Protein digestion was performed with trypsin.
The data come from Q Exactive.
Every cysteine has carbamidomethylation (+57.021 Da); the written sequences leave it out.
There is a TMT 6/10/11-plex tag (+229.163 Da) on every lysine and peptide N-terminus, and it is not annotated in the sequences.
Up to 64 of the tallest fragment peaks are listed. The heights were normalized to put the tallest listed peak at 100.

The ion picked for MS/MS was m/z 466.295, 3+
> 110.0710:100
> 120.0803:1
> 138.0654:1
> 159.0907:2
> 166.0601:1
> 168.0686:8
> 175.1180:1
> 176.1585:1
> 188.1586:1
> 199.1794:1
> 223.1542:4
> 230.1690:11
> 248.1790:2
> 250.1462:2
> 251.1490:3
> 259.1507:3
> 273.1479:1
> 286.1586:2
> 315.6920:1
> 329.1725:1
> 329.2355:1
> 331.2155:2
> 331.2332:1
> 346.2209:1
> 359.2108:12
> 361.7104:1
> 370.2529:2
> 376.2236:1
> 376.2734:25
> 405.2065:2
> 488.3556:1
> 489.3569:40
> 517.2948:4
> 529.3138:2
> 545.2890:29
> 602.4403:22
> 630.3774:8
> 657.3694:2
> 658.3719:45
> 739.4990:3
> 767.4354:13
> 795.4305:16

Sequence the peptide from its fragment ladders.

Charge 3+ and m/z 466.295 put the neutral mass of the precursor at 1395.863 Da.

y ladder as read from the C-terminus, with water plus a proton (19.018) as the base:
y1 376.2734: +357.2556 = K(+229.16)
y2 489.3569: +113.0835 = L/I
y3 602.4403: +113.0834 = L/I
y4 739.4990: +137.0587 = H
From the last y ion to the whole peptide (MH+): 657.37 = a stretch that the mass alone does not identify

Starting from a proton (1.007), the b series reads from the N-terminus:
b1 359.2108: +358.2035 = E with the terminal +229.16
b2 545.2890: +186.0782 = W
b3 658.3719: +113.0829 = L/I
b4 795.4305: +137.0586 = H
Remaining mass between the last b ion and MH+ - H2O: 583.43 = a stretch that the mass alone does not identify

Record: peptide EWLHLLK, matched; mass 1395.864 Da, calculated. The masses do not tell L from I, so that choice is not read from the ladders.

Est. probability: 99%
Peak identities: 110.07 -> immonium H; 159.09 -> immonium W; 223.15 -> LH-CO internal; 230.17 -> intact tag; 251.15 -> LH internal; 331.22 -> a(1); 359.21 -> b(1); 370.25 -> y(4)++; 376.27 -> y(1); 489.36 -> y(2); 517.29 -> a(2); 545.29 -> b(2); 602.44 -> y(3); 630.38 -> a(3); 658.37 -> b(3); 739.50 -> y(4); 767.44 -> a(4); 795.43 -> b(4)